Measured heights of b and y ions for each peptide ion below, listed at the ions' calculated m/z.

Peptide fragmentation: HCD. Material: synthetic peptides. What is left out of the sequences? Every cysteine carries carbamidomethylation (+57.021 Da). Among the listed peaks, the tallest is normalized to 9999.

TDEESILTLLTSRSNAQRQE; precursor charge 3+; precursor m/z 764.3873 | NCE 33
148.060:710 (y1)
217.082:4047 (b2)
346.124:2110 (b3)
475.167:503 (b4)
538.266:457 (y9++)
560.279:99 (y4)
562.199:333 (b5)
588.789:864 (y10++)
631.316:192 (y5)
645.331:1452 (y11++)
675.283:161 (b6)
701.873:1601 (y12++)
730.386:151 (b13++)
745.359:197 (y6)
752.397:5698 (y13++)
808.939:9999 (y14++)
865.481:3925 (y15++)
908.997:8363 (y16++)
973.519:4565 (y17++)
1038.040:4465 (y18++)
1095.553:1123 (y19++)

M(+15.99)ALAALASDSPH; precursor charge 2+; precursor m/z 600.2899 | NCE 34
156.077:3278 (y1)
219.080:8276 (b2)
253.130:9999 (y2)
332.164:8930 (b3)
340.162:2114 (y3)
403.201:1784 (b4)
455.188:1005 (y4)
474.238:1073 (b5)
542.221:2602 (y5)
587.322:249 (b6)
613.258:3820 (y6)
658.359:103 (b7)
726.342:2634 (y7)
797.379:3061 (y8)
868.416:4167 (y9)
981.500:1346 (y10)
1052.537:271 (y11)

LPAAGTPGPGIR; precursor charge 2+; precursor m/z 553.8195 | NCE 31
175.119:410 (y1)
211.144:2261 (b2)
282.181:1612 (b3)
288.203:39 (y2)
298.679:289 (y6++)
353.218:917 (b4)
410.240:383 (b5)
442.277:334 (y4)
448.751:48 (y10++)
497.277:9511 (y11++)
499.299:408 (y5)
511.287:548 (b6)
596.352:9999 (y6)
697.399:1499 (y7)
754.421:5566 (y8)
819.436:52 (b10)
825.458:6293 (y9)
896.495:8329 (y10)
993.548:1481 (y11)

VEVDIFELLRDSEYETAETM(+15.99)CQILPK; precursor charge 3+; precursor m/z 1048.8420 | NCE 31
147.113:1456 (y1)
229.118:4331 (b2)
244.166:9999 (y2)
328.187:827 (b3)
357.250:3159 (y3)
443.214:1761 (b4)
470.334:456 (y4)
556.298:779 (b5)
758.423:1046 (y6)
905.458:925 (y7)
1006.506:2176 (y8)
1135.549:1246 (y9)
1206.586:882 (y10)
1214.678:433 (b10)
1221.580:514 (y20++)
1295.114:644 (y21++)
1307.633:875 (y11)
1329.705:570 (b11)
1458.704:601 (y24++)
1545.780:1534 (b13)
1708.843:451 (b14)
1837.885:623 (b15)

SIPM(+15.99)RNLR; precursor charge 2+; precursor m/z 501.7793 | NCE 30
175.119:7333 (y1)
201.123:4968 (b2)
279.677:654 (y4++)
288.203:657 (y2)
401.721:9999 (y6++)
601.313:323 (b5)
715.356:573 (b6)
802.435:2737 (y6)
828.440:2115 (b7)

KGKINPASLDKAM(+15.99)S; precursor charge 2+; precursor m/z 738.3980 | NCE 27
253.085:1669 (y2)
314.219:1265 (b3)
324.122:1803 (y3)
427.303:2112 (b4)
452.217:2259 (y4)
541.346:4804 (b5)
567.244:787 (y5)
576.840:1651 (b11++)
612.359:6991 (b12++)
645.840:1550 (y12++)
674.350:5122 (y13++)
685.877:9999 (b13++)
709.436:1175 (b7)
767.360:1766 (y7)
909.552:1471 (b9)
935.450:4567 (y9)
1024.579:2910 (b10)
1049.493:3632 (y10)
1152.674:2247 (b11)
1162.577:1612 (y11)
1223.711:1532 (b12)

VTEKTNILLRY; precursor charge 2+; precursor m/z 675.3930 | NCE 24
182.081:3232 (y1)
201.123:2053 (b2)
330.166:629 (b3)
338.182:2746 (y2)
451.266:1872 (y3)
458.261:1835 (b4)
510.814:3938 (y8++)
559.309:1498 (b5)
564.350:3796 (y4)
575.335:8402 (y9++)
584.856:7597 (b10++)
625.859:8207 (y10++)
677.434:1357 (y5)
786.436:2311 (b7)
791.477:3835 (y6)
892.525:9999 (y7)
899.520:1493 (b8)
1012.604:1142 (b9)
1020.620:2082 (y8)
1149.663:3230 (y9)

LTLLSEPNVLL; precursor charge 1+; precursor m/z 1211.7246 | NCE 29
215.139:934 (b2)
245.186:305 (y2)
328.223:1860 (b3)
344.254:302 (y3)
441.307:1151 (b4)
528.339:398 (b5)
555.350:9999 (y5)
657.382:1221 (b6)
684.393:575 (y6)
868.477:364 (b8)
884.509:143 (y8)
967.546:1610 (b9)
997.593:101 (y9)
1080.630:1470 (b10)
1098.641:322 (y10)

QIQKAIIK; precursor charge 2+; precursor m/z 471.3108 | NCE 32
147.113:9999 (y1)
242.150:962 (b2)
260.197:3933 (y2)
373.281:1030 (y3)
444.318:980 (y4)
569.341:659 (b5)
572.413:1631 (y5)
700.472:2688 (y6)
795.509:840 (b7)

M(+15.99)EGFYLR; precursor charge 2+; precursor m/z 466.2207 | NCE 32
175.119:3054 (y1)
277.085:1437 (b2)
288.203:4231 (y2)
334.107:743 (b3)
451.266:4104 (y3)
481.175:89 (b4)
598.335:2531 (y4)
655.356:9999 (y5)
784.399:2744 (y6)

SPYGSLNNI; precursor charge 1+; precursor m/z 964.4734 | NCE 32
185.092:5795 (b2)
246.145:2093 (y2)
348.155:4663 (b3)
405.177:9999 (b4)
492.209:7074 (b5)
605.293:3054 (b6)
617.325:463 (y6)
719.336:2920 (b7)
780.389:384 (y7)
833.379:1422 (b8)
877.441:1248 (y8)